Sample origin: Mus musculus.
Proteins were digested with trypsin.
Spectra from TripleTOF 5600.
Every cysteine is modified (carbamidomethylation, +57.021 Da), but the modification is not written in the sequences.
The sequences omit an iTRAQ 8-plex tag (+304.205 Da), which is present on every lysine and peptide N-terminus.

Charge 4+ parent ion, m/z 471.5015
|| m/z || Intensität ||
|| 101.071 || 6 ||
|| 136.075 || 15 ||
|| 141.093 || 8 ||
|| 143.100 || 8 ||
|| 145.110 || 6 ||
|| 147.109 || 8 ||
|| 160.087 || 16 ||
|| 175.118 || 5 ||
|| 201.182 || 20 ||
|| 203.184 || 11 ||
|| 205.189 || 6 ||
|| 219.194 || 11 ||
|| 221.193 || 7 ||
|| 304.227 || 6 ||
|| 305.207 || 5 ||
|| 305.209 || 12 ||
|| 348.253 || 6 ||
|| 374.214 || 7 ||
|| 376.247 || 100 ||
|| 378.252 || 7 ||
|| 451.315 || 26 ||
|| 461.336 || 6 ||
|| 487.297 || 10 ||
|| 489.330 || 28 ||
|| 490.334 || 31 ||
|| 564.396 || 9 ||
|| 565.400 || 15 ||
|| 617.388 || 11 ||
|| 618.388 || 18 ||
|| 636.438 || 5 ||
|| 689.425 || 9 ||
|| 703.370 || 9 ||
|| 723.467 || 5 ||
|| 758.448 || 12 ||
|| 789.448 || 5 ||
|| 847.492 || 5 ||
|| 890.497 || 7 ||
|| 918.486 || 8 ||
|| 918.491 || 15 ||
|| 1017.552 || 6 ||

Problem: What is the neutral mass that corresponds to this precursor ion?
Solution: The neutral mass is 1881.977 Da, from (m/z − 1.00728) × 4.

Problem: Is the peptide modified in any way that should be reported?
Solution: No, there is none to report.

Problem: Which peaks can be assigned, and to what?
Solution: 175.118: y1, 374.214: y3, 487.297: y4, 703.370: y6, 376.247: b1, 789.448: b4, 918.491: b5, 1017.552: b6, 348.253: a1, 890.497: a5, 101.071: imm Q, 136.075: imm Y, 305.209: intact tag

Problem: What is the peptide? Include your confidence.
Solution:
1) ARQEEVYSELQAR, 99%

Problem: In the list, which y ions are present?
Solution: y1, y3, y4 and y6.